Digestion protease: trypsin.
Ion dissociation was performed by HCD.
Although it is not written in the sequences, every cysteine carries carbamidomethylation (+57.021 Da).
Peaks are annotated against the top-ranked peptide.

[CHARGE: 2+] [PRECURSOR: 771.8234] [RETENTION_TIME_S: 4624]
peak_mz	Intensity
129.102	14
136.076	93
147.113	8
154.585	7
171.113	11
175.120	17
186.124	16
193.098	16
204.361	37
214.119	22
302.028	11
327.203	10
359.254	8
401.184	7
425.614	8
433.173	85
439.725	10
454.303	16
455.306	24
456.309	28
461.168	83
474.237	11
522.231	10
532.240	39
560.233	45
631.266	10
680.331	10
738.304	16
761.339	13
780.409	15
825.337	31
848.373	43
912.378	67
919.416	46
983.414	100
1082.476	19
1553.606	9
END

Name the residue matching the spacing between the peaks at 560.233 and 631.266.
Here the gap is 71.033, a match for alanine (A) with its residue mass of 71.037.

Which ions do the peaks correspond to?
983.414 y9; 136.076 imm. Y; 433.173 a4; 461.168 b4; 912.378 y8; 560.233 b5; 848.373 y8-CH4SO; 532.240 a5; 825.337 y7; 1082.476 y10; 175.120 y1; 738.304 y6; 761.339 y7-CH4SO; 171.113 internal VA; 631.266 b6; 522.231 y4

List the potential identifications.
[Gln->pyro-Glu]-QEGYVASSSEAEM[Oxidation]R
Chance of being right: 99%